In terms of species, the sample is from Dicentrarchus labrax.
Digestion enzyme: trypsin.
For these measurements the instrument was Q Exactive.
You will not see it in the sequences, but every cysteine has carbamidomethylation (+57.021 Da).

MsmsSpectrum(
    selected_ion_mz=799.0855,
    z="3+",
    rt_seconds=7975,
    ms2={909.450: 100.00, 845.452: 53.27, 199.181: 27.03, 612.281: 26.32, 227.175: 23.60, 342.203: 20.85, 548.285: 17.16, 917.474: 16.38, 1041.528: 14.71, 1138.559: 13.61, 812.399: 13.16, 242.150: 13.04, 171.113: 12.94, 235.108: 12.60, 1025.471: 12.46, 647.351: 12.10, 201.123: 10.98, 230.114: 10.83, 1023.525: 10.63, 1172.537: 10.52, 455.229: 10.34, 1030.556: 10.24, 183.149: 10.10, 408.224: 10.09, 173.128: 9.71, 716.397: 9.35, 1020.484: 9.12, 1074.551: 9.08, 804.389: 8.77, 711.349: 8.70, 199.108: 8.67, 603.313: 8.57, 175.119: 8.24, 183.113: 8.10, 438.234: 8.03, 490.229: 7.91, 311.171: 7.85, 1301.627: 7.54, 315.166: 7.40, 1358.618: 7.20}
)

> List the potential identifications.
LLDFGGLSNLQVTQPTVGM[+15.9949]NFK
Estimated confidence: 0.99
Runners-up: none

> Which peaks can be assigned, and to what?
171.113 int(GL), 173.128 int(LS-CO), 183.113 int(LS-H2O), 199.108 int(PT), 199.181 a2, 201.123 int(LS), 227.175 b2, 230.114 int(TQ), 242.150 int(LQ), 315.166 int(LSN), 342.203 b3, 408.224 y3, 455.229 y8++, 548.285 y5-CH4SO, 603.313 b6, 612.281 y5, 647.351 y6-CH4SO, 711.349 y6, 716.397 b7, 812.399 y7, 845.452 y8-CH4SO, 909.450 y8, 917.474 b9, 1020.484 y9-NH3, 1030.556 b10, 1138.559 y10

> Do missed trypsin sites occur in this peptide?
Zero missed sites.

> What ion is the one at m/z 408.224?
m/z 408.224 is assigned as y3, that is, the last 3 residues (NFK), charge 1+.